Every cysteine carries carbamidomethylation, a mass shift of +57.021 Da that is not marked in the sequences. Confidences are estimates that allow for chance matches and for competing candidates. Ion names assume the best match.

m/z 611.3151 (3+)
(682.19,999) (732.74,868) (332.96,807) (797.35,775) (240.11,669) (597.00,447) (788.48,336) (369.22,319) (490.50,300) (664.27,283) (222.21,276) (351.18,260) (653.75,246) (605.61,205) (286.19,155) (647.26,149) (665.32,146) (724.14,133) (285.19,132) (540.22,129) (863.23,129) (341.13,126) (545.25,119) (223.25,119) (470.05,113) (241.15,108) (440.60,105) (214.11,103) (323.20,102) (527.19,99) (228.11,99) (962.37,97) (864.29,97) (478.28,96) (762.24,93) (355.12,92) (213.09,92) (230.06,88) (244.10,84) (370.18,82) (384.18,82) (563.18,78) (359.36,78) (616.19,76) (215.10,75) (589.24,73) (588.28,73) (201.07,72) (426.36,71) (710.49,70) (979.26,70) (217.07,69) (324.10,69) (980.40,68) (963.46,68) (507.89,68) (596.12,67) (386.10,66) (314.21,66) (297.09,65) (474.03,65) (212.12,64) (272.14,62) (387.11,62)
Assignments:
478.28  y3
664.27  y5
332.96  y5^2+
979.26  y8
490.50  y8^2+
540.22  y9^2+
597.00  y10^2+
653.75  y11^2+
682.19  y12^2+
732.74  y13^2+
797.35  y14^2+
240.11  b2
369.22  b3
470.05  b4
314.21  y2-NH3
589.24  y4-H2O
647.26  y5-NH3
762.24  y6-NH3
351.18  b3-H2O
212.12  a2
341.13  a3
527.19  b5 or b10^2+
605.61  prec-H2O^3+
370.18  b3 iso1
665.32  y5 iso1
Match: (pyro)-QKETGLNVVTDGEFRR [0.99]
PTMs: cyclisation to pyroglutamate on the N-terminus
Molecular formula: C78H126N24O27
Explained intensity: 66%
Bond coverage: 9 of 15
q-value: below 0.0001
Species: Bacillus subtilis

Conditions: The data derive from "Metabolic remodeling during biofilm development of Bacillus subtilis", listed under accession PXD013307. Species of origin: Bacillus subtilis subsp. subtilis NCIB 3610 = ATCC 6051 = DSM 10. Sample details: strain: NCIB 3610; material: pellicle biofilm cells; time: 32 h. Proteolysis: trypsin. Fragmentation was carried out by HCD. Fragments were measured at unit resolution, so match them within 0.5 m/z.